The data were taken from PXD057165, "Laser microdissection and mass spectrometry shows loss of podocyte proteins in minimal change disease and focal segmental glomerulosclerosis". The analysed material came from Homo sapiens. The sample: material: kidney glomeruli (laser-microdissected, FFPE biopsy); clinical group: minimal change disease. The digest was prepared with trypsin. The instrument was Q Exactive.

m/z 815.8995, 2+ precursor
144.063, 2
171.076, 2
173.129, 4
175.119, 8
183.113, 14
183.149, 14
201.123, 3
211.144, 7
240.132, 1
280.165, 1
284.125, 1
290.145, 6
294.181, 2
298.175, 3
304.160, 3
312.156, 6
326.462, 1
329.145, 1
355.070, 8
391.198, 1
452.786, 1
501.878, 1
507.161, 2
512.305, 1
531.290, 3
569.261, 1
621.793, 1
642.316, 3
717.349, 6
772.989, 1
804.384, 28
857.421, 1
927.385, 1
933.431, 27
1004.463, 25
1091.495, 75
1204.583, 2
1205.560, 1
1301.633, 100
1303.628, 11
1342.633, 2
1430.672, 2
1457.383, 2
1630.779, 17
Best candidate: VTEPISAESGEQVER
Confidence: 99%
Theoretical neutral mass: 1629.7846 Da | Cleavages seen: 11 of 14 | Neutral mass: 1629.784 Da | Residues the ladder does not order: V1-T2, G10-E11, Q12-V13
Fragment annotation:
173.129 a2
175.119 y1
183.113 b2-H2O
183.149 internal PI-CO
201.123 b2
211.144 internal PI
280.165 internal PIS-H2O
298.175 internal PIS
304.160 y2
312.156 b3-H2O
531.290 y4
642.316 y5-H2O
717.349 y6
804.384 y7
933.431 y8
1004.463 y9
1091.495 y10
1204.583 y11
1301.633 y12
1430.672 y13